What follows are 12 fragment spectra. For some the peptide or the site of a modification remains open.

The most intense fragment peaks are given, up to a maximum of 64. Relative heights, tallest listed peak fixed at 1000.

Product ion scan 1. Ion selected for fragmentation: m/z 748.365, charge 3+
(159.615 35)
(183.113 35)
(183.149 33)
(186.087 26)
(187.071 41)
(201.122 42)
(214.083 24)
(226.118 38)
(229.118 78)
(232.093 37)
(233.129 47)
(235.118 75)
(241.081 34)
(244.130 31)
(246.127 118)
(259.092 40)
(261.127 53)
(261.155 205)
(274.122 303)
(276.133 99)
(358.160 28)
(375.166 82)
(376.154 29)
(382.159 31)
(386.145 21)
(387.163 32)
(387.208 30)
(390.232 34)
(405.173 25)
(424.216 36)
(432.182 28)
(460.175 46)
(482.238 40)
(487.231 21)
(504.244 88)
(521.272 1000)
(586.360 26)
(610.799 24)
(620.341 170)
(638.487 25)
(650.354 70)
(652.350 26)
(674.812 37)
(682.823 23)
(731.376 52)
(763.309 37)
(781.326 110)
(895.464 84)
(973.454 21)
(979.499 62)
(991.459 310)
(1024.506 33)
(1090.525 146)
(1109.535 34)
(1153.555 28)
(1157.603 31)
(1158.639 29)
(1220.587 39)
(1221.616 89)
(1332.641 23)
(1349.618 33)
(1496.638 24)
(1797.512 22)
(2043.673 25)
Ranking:
1) [Carbamidomethyl]-SSNNPHSPIVEEFQVPYNK: 70%
Fragment matches: [(201.122, "int VE-CO"), (214.083, "b2-H2O"), (229.118, "int VE"), (232.093, "b2"), (235.118, "int PH"), (241.081, "int EE-H2O"), (244.130, "y2-NH3"), (259.092, "int EE"), (261.155, "y2"), (276.133, "int FQ"), (358.160, "int VEE"), (375.166, "int PYN"), (382.159, "b7-H2O(2+)"), (424.216, "y3"), (432.182, "a4"), (460.175, "b4"), (487.231, "b9-H2O(2+)"), (504.244, "y4-NH3"), (521.272, "y4"), (620.341, "y5"), (674.812, "b12(2+)"), (731.376, "y6-NH3"), (763.309, "b7-H2O"), (781.326, "b7"), (895.464, "y7"), (973.454, "b9-H2O"), (991.459, "b9"), (1024.506, "y8"), (1090.525, "b10"), (1153.555, "y9")]

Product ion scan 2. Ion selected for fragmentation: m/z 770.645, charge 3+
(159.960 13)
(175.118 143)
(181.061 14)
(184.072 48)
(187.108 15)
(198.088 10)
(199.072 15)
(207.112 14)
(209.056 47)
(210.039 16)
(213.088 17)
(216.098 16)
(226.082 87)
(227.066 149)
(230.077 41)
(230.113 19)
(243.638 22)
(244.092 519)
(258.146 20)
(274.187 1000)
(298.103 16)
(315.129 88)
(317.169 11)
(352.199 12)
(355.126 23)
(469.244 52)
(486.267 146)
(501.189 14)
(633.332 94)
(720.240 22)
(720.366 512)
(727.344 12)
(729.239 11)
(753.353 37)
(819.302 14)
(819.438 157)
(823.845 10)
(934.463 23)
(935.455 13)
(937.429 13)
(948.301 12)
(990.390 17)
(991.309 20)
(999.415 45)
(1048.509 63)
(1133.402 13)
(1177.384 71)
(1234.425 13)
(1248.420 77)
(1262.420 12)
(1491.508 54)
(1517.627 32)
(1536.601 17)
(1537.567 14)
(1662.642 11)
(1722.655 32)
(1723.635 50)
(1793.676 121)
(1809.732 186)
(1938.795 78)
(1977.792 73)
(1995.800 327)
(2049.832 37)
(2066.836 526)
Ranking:
1) DQAGEYEC[Carbamidomethyl]SAENDVSFPDVR with a sodium ion in place of a proton (+21.982 Da); the site is not settled: 90%
Fragment matches: [(175.118, "y1"), (187.108, "int VS"), (213.088, "int PD"), (216.098, "a2"), (226.082, "b2-H2O"), (227.066, "b2-NH3"), (230.077, "int ND"), (243.638, "y4(2+)"), (244.092, "b2"), (274.187, "y2"), (298.103, "b3-NH3"), (315.129, "b3"), (317.169, "y5(2+)"), (355.126, "b4-NH3"), (469.244, "y4-NH3"), (486.267, "y4"), (501.189, "b5"), (633.332, "y5"), (720.366, "y6"), (819.438, "y7"), (823.845, "y14(2+)"), (934.463, "y8"), (1048.509, "y9"), (1234.425, "a11"), (1262.420, "b11"), (1491.508, "b13"), (1517.627, "y13"), (1809.732, "y15"), (1938.795, "y16"), (1977.792, "y17-H2O"), (1995.800, "y17"), (2066.836, "y18")]

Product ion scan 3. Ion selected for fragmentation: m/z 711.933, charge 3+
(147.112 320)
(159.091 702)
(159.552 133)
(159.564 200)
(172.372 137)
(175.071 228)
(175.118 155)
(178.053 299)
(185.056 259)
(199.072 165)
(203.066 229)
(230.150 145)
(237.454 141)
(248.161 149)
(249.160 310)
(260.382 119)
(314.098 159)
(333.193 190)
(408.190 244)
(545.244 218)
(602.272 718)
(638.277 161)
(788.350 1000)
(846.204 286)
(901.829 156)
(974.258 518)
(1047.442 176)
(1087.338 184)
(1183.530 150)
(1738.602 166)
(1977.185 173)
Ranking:
1) DSEC[Carbamidomethyl]C[Carbamidomethyl]GDQLC[Carbamidomethyl]VWGHC[Carbamidomethyl]TK with a sodium ion in place of a proton (+21.982 Da); the site is not settled: 90%
Fragment matches: [(147.112, "y1"), (159.091, "immonium W"), (175.071, "a2"), (185.056, "b2-H2O"), (203.066, "b2"), (230.150, "y2-H2O"), (248.161, "y2"), (314.098, "b3-H2O"), (408.190, "y3"), (545.244, "y4"), (602.272, "y5"), (788.350, "y6"), (846.204, "b7"), (901.829, "y14(2+)"), (974.258, "b8"), (1047.442, "y8"), (1087.338, "b9")]

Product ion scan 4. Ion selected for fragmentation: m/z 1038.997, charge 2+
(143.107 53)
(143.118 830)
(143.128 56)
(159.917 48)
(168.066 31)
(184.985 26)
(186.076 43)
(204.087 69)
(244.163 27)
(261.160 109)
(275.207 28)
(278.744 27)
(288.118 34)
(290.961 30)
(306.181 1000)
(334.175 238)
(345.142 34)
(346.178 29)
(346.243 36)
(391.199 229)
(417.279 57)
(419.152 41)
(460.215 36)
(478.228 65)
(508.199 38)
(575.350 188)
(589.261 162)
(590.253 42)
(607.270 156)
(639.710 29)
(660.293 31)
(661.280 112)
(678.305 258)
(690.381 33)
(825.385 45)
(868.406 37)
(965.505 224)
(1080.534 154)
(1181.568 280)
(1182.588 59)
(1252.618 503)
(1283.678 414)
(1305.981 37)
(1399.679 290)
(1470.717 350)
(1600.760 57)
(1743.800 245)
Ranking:
1) [Carbamidomethyl]-LYGSEAFATDFQDSAAAKK: 65%
Fragment matches: [(143.118, "a1"), (275.207, "y2"), (288.118, "int SEA"), (306.181, "a2"), (334.175, "b2"), (345.142, "int GSEA"), (346.243, "y3"), (391.199, "b3"), (417.279, "y4"), (460.215, "b4-H2O"), (478.228, "b4"), (575.350, "y6"), (589.261, "b5-H2O"), (607.270, "b5"), (660.293, "b6-H2O"), (678.305, "b6"), (690.381, "y7"), (825.385, "b7"), (965.505, "y9"), (1080.534, "y10"), (1181.568, "y11"), (1252.618, "y12"), (1399.679, "y13"), (1470.717, "y14"), (1743.800, "y17")]

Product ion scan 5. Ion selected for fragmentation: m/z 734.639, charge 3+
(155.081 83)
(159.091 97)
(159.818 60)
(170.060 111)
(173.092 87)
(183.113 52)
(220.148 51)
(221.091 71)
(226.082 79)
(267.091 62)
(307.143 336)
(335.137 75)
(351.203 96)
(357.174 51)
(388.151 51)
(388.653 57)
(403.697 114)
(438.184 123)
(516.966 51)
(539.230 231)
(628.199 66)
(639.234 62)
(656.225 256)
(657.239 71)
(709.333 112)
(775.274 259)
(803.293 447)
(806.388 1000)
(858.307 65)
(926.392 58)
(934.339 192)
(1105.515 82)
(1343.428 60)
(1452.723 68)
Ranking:
1) M[Oxidation]HS[Dehydrated]MNGFMYGNQPGLTMC[Carbamidomethyl]K: 45%
2) MHS[Dehydrated]M[Oxidation]NGFMYGNQPGLTMC[Carbamidomethyl]K: 30%
Fragment matches (first sequence): [(155.081, "int PG"), (221.091, "int YG"), (267.091, "b2-H2O"), (307.143, "y2"), (335.137, "int YGN"), (403.697, "y7(2+)"), (438.184, "y3"), (539.230, "y4"), (656.225, "b6"), (709.333, "y6"), (803.293, "b7"), (806.388, "y7"), (934.339, "b8"), (1105.515, "y10")]

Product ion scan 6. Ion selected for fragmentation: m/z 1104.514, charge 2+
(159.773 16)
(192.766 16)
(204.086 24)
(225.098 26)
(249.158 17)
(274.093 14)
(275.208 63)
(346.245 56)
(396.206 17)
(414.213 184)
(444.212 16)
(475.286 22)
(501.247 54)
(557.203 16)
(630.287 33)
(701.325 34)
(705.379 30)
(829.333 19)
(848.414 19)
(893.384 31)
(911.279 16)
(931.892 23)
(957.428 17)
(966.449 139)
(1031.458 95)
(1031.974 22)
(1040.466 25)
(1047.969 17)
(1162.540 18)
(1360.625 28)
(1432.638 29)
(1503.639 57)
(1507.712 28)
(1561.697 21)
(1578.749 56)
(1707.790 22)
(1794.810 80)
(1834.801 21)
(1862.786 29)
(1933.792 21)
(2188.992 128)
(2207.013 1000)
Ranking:
1) LYHSEAFTVNFGDTEEAKK with a sodium ion in place of a proton (+21.982 Da); the site is not settled: 90%
Fragment matches: [(225.098, "int HS"), (249.158, "a2"), (275.208, "y2"), (346.245, "y3"), (396.206, "b3-H2O"), (414.213, "b3"), (475.286, "y4"), (501.247, "b4"), (630.287, "b5"), (701.325, "b6"), (705.379, "y6"), (931.892, "b16(2+)"), (957.428, "y17-H2O(2+)"), (966.449, "y17(2+)"), (1031.458, "b18(2+)"), (1047.969, "y18(2+)"), (1162.540, "b10"), (1360.625, "y12"), (1503.639, "b13"), (1507.712, "y13"), (1561.697, "y14-NH3"), (1578.749, "y14"), (1707.790, "y15"), (1794.810, "y16"), (1862.786, "b16"), (1933.792, "b17")]

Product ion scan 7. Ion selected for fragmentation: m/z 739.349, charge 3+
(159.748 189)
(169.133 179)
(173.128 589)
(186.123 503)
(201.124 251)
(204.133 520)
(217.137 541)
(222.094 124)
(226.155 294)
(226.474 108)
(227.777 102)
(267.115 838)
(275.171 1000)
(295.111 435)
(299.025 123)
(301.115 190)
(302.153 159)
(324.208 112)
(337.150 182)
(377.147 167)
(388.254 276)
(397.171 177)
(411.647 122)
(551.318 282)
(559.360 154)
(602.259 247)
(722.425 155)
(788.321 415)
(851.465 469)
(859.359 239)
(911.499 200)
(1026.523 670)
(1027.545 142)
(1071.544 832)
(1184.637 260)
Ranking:
1) [Carbamidomethyl]-IMNGEADAMSLDGGFVYIAGK: 70%
Fragment matches: [(186.123, "y2-H2O"), (204.133, "y2"), (275.171, "y3"), (301.115, "int NGE"), (302.153, "b2"), (377.147, "int DGGF"), (388.254, "y4"), (551.318, "y5"), (602.259, "b5"), (788.321, "b7"), (859.359, "b8"), (911.499, "y9"), (1026.523, "y10")]

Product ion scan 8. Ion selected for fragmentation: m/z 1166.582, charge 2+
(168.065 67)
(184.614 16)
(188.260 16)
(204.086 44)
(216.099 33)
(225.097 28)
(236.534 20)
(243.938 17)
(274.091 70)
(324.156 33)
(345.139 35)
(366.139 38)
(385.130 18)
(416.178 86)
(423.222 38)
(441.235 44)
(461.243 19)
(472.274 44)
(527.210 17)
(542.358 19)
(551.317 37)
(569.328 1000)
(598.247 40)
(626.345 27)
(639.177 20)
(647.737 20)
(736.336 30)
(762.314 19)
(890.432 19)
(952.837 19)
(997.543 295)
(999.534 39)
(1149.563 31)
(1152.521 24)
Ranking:
1) [Carbamidomethyl]-GTEAAGAM[Oxidation]FLEAIPMSIPPEVK: 35%
Fragment matches: [(216.099, "b2"), (324.156, "int PPE"), (345.139, "b3"), (416.178, "b4"), (423.222, "int PPEV"), (461.243, "int FLEA"), (472.274, "y4"), (551.317, "y5-H2O"), (569.328, "y5"), (762.314, "b8"), (997.543, "y9")]

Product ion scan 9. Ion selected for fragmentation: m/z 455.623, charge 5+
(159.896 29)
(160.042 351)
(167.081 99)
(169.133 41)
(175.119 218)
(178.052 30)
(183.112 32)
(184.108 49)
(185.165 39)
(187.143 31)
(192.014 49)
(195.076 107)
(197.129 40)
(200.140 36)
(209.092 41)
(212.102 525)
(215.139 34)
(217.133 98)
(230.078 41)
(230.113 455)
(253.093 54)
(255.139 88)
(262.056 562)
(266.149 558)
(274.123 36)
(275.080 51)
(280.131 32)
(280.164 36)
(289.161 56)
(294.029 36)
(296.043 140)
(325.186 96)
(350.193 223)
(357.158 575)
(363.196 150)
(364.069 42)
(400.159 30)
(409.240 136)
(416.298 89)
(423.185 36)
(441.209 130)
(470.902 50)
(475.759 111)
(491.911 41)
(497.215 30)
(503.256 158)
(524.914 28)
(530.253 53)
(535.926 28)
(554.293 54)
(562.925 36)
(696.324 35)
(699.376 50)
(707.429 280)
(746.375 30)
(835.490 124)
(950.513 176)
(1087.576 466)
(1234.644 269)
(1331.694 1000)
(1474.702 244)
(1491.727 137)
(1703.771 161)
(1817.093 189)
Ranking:
1) TQPNLDNC[Carbamidomethyl]PFHDQPH[Carbamidomethyl]LKR: 70%
Fragment matches: [(175.119, "y1"), (200.140, "y3-NH3(2+)"), (212.102, "b2-H2O"), (230.078, "int DN"), (230.113, "b2"), (253.093, "int HD"), (275.080, "int NC[Carbamidomethyl]"), (325.186, "int PNL"), (363.196, "y8(3+)"), (400.159, "int FHD"), (416.298, "y3"), (441.209, "b4"), (475.759, "y7(2+)"), (497.215, "int PFHD"), (535.926, "y12(3+)"), (554.293, "b5"), (707.429, "y5"), (835.490, "y6"), (950.513, "y7"), (1087.576, "y8"), (1234.644, "y9"), (1331.694, "y10"), (1474.702, "y11-NH3"), (1491.727, "y11"), (1703.771, "y13-NH3")]

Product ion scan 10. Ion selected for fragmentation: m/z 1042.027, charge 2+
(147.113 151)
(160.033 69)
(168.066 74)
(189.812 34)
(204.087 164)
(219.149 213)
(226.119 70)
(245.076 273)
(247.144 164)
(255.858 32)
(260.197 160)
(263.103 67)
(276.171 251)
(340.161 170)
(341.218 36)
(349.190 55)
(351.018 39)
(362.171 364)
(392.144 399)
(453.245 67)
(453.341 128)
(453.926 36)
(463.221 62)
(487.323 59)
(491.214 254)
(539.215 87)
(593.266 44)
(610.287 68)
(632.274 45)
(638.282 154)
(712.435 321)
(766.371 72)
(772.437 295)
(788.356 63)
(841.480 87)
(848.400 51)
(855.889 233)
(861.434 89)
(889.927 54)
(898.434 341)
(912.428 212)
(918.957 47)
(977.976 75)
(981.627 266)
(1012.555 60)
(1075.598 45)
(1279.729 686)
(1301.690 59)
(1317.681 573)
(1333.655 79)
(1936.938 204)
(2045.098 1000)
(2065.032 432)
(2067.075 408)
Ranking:
1) VFDEFKPLVEEPQNLIK, carrying a potassium ion in place of a proton (+37.956 Da) at an undetermined site: 90%
Fragment matches: [(147.113, "y1"), (219.149, "a2"), (247.144, "b2"), (260.197, "y2"), (340.161, "int PQN"), (341.218, "int NLI"), (362.171, "b3"), (392.144, "int FDE"), (453.245, "int PQNL"), (463.221, "a4"), (487.323, "y4"), (491.214, "b4"), (539.215, "int FDEF"), (610.287, "a5"), (638.282, "b5"), (712.435, "y6"), (766.371, "b6"), (841.480, "y7"), (855.889, "b14(2+)"), (861.434, "y14(2+)"), (912.428, "b15(2+)"), (918.957, "y15(2+)"), (1075.598, "b9"), (1317.681, "y11"), (1936.938, "b16")]

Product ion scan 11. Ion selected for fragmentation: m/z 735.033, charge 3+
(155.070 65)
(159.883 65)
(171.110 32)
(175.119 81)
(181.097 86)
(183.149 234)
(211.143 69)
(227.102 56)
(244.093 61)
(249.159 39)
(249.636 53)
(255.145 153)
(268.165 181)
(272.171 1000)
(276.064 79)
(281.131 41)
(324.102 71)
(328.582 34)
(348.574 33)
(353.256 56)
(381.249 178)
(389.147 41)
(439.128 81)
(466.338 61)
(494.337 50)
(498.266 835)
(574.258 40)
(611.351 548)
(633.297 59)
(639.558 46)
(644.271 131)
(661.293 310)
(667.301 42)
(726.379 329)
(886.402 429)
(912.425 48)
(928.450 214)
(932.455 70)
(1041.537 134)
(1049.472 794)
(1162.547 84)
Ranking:
1) SAGW[Dioxidation]NIPIGLLYC[Carbamidomethyl]DLPEPR: 80%
Fragment matches: [(175.119, "y1"), (183.149, "int IP-CO"), (211.143, "int IP"), (227.102, "int PE"), (249.636, "y4(2+)"), (255.145, "y2-NH3"), (268.165, "int PIG"), (272.171, "y2"), (276.064, "int C[Carbamidomethyl]D"), (324.102, "int YC[Carbamidomethyl]"), (381.249, "int IPIG"), (389.147, "int C[Carbamidomethyl]DL"), (439.128, "int YC[Carbamidomethyl]D"), (494.337, "int PIGLL"), (498.266, "y4"), (611.351, "y5"), (633.297, "a6"), (644.271, "b6-NH3"), (661.293, "b6"), (726.379, "y6"), (886.402, "y7"), (928.450, "b9"), (1041.537, "b10"), (1049.472, "y8"), (1162.547, "y9")]

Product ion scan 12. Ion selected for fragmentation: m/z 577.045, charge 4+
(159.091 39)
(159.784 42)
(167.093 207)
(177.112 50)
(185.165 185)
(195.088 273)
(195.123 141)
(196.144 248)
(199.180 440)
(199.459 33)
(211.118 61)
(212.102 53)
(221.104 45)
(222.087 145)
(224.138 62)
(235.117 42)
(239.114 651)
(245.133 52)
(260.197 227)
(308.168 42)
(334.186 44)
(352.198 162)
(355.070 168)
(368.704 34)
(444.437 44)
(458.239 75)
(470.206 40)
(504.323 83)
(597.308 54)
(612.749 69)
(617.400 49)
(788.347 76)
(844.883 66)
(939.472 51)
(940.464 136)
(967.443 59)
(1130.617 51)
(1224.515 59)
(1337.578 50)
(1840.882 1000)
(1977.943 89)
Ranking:
1) IITHPNFNGNTLDNDIMLIK and a sodium ion in place of a proton (+21.982 Da), position not fixed by the fragments: 40%
Fragment matches: [(199.180, "a2"), (224.138, "b4-H2O(2+)"), (260.197, "y2"), (334.186, "int ITH-H2O"), (352.198, "int ITH"), (504.323, "y4"), (617.400, "y5"), (844.883, "b15(2+)"), (1840.882, "y16"), (1977.943, "y17")]

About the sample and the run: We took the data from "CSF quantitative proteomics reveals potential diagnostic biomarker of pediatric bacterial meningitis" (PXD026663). The biological material was derived from Homo sapiens. enzyme=trypsin. Spectra from Q Exactive. Fragment peaks have been charge-reduced to 1+ wherever their charge could be determined.